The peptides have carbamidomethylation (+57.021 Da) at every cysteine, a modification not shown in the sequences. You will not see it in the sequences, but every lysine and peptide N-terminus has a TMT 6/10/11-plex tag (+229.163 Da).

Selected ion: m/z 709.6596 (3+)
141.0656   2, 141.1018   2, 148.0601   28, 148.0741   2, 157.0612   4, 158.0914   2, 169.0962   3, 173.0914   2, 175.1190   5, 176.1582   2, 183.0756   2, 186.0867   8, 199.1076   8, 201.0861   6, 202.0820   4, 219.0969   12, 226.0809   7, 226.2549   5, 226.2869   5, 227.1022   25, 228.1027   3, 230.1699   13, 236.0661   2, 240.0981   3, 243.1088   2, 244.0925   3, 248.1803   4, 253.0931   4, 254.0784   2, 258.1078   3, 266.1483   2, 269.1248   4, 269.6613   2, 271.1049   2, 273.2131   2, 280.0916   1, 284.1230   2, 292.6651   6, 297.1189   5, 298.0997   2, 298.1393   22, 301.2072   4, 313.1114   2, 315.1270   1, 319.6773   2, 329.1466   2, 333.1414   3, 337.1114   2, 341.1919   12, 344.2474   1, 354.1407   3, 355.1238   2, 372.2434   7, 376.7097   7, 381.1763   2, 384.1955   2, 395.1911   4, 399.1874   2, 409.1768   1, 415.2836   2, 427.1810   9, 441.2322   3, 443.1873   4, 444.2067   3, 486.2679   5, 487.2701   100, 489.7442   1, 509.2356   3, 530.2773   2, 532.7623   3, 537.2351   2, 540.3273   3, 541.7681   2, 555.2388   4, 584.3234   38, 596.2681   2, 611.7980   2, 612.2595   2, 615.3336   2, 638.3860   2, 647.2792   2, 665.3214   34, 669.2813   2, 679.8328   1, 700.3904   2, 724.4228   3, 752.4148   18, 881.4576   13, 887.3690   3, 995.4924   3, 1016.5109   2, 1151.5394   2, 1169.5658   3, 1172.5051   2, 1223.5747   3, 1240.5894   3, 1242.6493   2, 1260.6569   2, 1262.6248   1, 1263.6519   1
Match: AADPPAENSSAPEAEQGGAE
Conf.: 99%
Protein: Y-box-binding protein 1 (YBX1, P67809); Taxon: Homo sapiens
Ion assignments: {"internal PA-CO": 141.10, "y1": 148.06, "internal QG-CO": 158.09, "internal PA": 169.10, "internal QG": 186.09, "internal PE-CO": 199.11, "y2-H2O": 201.09, "internal NS": 202.08, "y2": 219.10, "internal EN-H2O": 226.08, "internal PE": 227.10, "whole tag": 230.17, "internal QGG": 243.11, "internal EN": 244.09, "y3-H2O": 258.11, "internal PPA": 266.15, "a1": 273.21, "internal ADP": 284.12, "internal PAE": 298.14, "b1": 301.21, "y4-H2O": 315.13, "internal AEQ": 329.15, "y4": 333.14, "a2": 344.25, "b2": 372.24, "internal ADPP": 381.18, "internal PPAE": 395.19, "internal PEAE": 427.18, "y5-H2O": 443.19, "b3": 487.27, "internal PPAEN": 509.24, "internal PEAEQ": 555.24, "b4": 584.32, "internal PPAENS": 596.27, "internal PEAEQG": 612.26, "b6": 752.41, "b7": 881.46, "y9": 887.37, "b8": 995.49, "b10-H2O": 1151.54, "b10": 1169.57, "b11-NH3": 1223.57, "b11": 1240.59}

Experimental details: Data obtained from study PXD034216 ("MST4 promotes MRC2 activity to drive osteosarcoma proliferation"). The sample was obtained from Homo sapiens. Sample conditions: strain: SaOS-2; material: osteosarcoma cells; tmt mix: MST4 overexpression and empty vector control, three replicates each. Protease for the digest: trypsin. Mass spectrometer Orbitrap Fusion, fragmentation HCD.